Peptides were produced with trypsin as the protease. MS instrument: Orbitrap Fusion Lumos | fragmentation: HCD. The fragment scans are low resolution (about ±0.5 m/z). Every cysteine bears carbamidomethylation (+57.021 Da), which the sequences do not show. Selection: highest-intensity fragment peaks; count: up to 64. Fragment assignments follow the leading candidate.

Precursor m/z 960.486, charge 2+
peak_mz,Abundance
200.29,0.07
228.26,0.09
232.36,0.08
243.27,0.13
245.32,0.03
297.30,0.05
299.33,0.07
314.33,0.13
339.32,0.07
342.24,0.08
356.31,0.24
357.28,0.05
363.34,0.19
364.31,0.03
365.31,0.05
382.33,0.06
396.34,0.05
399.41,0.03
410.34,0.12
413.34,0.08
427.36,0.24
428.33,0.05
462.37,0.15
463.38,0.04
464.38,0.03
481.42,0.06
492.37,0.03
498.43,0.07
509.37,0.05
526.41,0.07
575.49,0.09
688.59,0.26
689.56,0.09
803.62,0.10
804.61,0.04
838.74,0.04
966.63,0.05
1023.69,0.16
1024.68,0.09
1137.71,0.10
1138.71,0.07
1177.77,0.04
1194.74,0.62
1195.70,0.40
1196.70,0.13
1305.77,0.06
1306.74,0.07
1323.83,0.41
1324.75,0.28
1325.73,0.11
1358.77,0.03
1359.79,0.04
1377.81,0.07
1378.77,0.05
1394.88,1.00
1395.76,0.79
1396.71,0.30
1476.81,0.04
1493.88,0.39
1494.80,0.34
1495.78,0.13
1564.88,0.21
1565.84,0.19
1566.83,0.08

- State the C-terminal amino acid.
  Arginine (R).

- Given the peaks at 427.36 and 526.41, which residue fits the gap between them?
  With a residue mass of 99.07, valine (V) matches the gap of 99.05.

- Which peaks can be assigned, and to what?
  - y2 +GR, 232.36
- y3 +M, 363.34
- y4 +V, 462.37
- y5 +L, 575.49
- y6 +L, 688.59
- y7 +D, 803.62
- y8 +Y, 966.63
- y9 +G, 1023.69
- y10 +N, 1137.71
- y11 +G, 1194.74
- y12 +E, 1323.83
- y13 +A, 1394.88
- y14 +V, 1493.88
- y15 +A, 1564.88
- b2 +LN, 228.26
- b3 +Q, 356.31
- b4 +A, 427.36
- b5 +V, 526.41
- y11-17, 1177.77
- y12-18, 1305.77
- y12-17, 1306.74
- y13-17, 1377.81
- y14-17, 1476.81
- b3-17, 339.32
- b4-17, 410.34
- b5-17, 509.37
- a2, 200.29
- a4, 399.41
- a5, 498.43
- b3+i, 357.28
- y3+i, 364.31
- b4+i, 428.33
- y4+i, 463.38
- y6+i, 689.56
- y7+i, 804.61
- y9+i, 1024.68
- y10+i, 1138.71
- y11+i, 1195.70
- y12+i, 1324.75
- y13-17+i, 1378.77
- y13+i, 1395.76
- y14+i, 1494.80
- y15+i, 1565.84

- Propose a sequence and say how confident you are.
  {"LNQAVAEGNGYDLLVMGR": "99%"}

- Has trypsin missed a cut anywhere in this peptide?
  Zero missed sites.

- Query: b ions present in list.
  b2, b3, b4 and b5.

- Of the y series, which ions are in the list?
  y2, y3, y4, y5, y6, y7, y8, y9, y10, y11, y12, y13, y14 and y15.